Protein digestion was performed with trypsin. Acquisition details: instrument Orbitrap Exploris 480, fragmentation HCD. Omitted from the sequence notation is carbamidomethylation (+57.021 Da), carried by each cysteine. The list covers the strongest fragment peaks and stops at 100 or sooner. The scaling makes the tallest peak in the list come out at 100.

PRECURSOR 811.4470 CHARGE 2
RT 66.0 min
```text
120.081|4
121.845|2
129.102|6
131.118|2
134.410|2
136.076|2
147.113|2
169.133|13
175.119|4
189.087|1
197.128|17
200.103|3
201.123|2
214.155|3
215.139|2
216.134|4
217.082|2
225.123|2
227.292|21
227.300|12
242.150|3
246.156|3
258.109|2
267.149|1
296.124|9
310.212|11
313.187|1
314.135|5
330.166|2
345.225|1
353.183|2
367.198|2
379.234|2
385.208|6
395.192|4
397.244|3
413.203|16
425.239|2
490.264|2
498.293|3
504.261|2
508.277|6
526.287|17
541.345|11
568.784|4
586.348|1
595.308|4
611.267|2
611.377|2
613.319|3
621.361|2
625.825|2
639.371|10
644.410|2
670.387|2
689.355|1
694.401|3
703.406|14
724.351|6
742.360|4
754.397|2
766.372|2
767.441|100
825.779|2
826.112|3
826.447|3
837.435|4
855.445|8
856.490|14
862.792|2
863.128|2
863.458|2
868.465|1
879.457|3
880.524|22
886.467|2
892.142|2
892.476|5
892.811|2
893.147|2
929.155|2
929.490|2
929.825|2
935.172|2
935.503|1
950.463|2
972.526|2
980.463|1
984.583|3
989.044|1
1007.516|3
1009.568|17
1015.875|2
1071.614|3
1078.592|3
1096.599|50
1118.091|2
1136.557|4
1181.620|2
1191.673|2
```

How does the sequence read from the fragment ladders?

Given a precursor m/z of 811.4470 and a charge of 2+, the neutral mass equals 1620.879 Da.

y ions, from the C-terminus, starting at water plus a proton (19.018):
y1 175.119: +156.101 = R
y2 246.156: +71.037 = A
y3 345.225: +99.069 = V
y5 541.345: +196.120 = possibly P + V (order not shown)
y6 670.387: +129.042 = E
y7 767.441: +97.054 = P
y8 880.524: +113.083 = L/I
y9 1009.568: +129.044 = E
y10 1096.599: +87.031 = S
Delta mass, final y ion to intact peptide (MH+): 525.29 = a gap of unknown composition

b ions: N-terminus first, starting mass one proton (1.007):
b2 217.082: +216.075 = possibly D + T, or E + S (order not shown)
b3 314.135: +97.053 = P
b4 413.203: +99.068 = V
b5 526.287: +113.084 = L/I
b6 613.319: +87.032 = S
b7 742.360: +129.041 = E
b8 855.445: +113.085 = L/I

Putting the steps together: [216.075]PVLSELPE[196.120]VAR. This is not a full sequence. L stands for leucine or isoleucine, which have the same mass.

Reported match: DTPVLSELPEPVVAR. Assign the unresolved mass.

DT accounts for the 216.075 gap (calc. 216.075).
PV accounts for the 196.120 gap (calc. 196.121).
The peptide's calculated mass is 1620.872 Da.

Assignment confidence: 99%
Labelled peaks: 169.133 (internal PV-CO) | 175.119 (y1+) | 189.087 (a2+) | 197.128 (internal PV) | 201.123 (internal LS) | 217.082 (b2+) | 246.156 (y2+) | 296.124 (b3-H2O+) | 310.212 (internal PVL) | 314.135 (b3+) | 330.166 (internal LSE) | 345.225 (y3+) | 385.208 (a4+) | 395.192 (b4-H2O+) | 397.244 (internal PVLS) | 413.203 (b4+) | 425.239 (internal EPVV) | 498.293 (a5+) | 508.277 (b5-H2O+) | 526.287 (b5+) | 541.345 (y5+) | 595.308 (b6-H2O+) | 613.319 (b6+) | 639.371 (internal PVLSEL) | 670.387 (y6+) | 694.401 (y13-H2O++) | 703.406 (y13++) | 724.351 (b7-H2O+) | 742.360 (b7+) | 767.441 (y7+) | 837.435 (b8-H2O+) | 855.445 (b8+) | 880.524 (y8+) | 1009.568 (y9+) | 1078.592 (y10-H2O+) | 1096.599 (y10+) | 1191.673 (y11-H2O+)